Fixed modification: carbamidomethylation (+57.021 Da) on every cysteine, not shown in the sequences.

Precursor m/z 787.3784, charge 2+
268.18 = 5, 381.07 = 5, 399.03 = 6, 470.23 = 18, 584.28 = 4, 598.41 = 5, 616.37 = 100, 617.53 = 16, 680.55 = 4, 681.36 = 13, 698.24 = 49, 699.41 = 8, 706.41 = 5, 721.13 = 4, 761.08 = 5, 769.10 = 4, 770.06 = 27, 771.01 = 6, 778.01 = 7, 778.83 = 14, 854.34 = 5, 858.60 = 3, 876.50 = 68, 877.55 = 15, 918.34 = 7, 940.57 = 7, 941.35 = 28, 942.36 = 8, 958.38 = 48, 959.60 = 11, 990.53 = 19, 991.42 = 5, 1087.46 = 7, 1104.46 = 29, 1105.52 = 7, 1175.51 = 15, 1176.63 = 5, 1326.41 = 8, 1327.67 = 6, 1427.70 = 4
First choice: [Delta:H(2)C(2)]-DGSLANNPYPGDVTK, probability 0.85; something else, probability 0.15
Precursor mass error: +0.2 ppm
Intensity explained: 82%
Species: Homo sapiens
What each peak is:
268.18  b3-H2O
381.07  b4-H2O
399.03  b4
470.23  b5
584.28  b6
598.41  y6-H2O
616.37  y6
617.53  y6 13C
681.36  b7-NH3
698.24  b7
699.41  b7 13C
876.50  y8
877.55  y8 13C
940.57  b9-H2O
941.35  b9-NH3
942.36  b9-NH3 13C
958.38  b9
990.53  y9
991.42  y9 13C
1087.46  y10-NH3
1104.46  y10
1105.52  y10 13C
1175.51  y11
1176.63  y11 13C
1326.41  b13
1427.70  b14

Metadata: Sample: Homo sapiens. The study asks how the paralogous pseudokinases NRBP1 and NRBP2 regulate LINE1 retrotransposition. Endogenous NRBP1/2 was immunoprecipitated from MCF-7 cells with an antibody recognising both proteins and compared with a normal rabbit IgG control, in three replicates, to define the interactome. Conditions of this sample: strain: MCF-7; material: cells; extract: immunoprecipitate, in-gel trypsin digest. The proteins underwent trypsin digestion. Fragment tolerance: 0.5 m/z.